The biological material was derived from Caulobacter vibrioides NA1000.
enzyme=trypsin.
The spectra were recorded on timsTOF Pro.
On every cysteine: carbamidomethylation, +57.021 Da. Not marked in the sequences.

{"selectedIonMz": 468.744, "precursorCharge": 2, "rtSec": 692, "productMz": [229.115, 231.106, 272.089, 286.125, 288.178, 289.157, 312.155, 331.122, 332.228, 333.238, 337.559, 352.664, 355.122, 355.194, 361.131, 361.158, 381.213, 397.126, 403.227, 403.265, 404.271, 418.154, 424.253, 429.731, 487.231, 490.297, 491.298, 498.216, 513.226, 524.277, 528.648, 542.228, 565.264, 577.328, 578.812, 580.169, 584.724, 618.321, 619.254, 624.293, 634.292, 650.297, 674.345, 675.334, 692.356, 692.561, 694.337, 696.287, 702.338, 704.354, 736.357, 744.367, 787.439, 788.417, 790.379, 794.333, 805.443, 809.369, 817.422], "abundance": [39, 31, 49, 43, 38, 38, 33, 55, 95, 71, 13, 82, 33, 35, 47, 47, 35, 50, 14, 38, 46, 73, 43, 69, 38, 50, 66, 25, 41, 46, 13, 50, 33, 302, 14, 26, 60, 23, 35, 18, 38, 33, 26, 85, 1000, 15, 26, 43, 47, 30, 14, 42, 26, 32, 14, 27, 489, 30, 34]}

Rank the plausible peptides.
MLDSSAGKK
Est. probability: 0.99

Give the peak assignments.
| m/z | ion |
|---|---|
| 332.228 | y3+ |
| 403.227 | y8++ |
| 403.265 | y4+ |
| 490.297 | y5+ |
| 577.328 | y6+ |
| 674.345 | y7-H2O+ |
| 675.334 | y7-NH3+ |
| 692.356 | y7+ |
| 787.439 | y8-H2O+ |
| 788.417 | y8-NH3+ |
| 790.379 | b8+ |
| 805.443 | y8+ |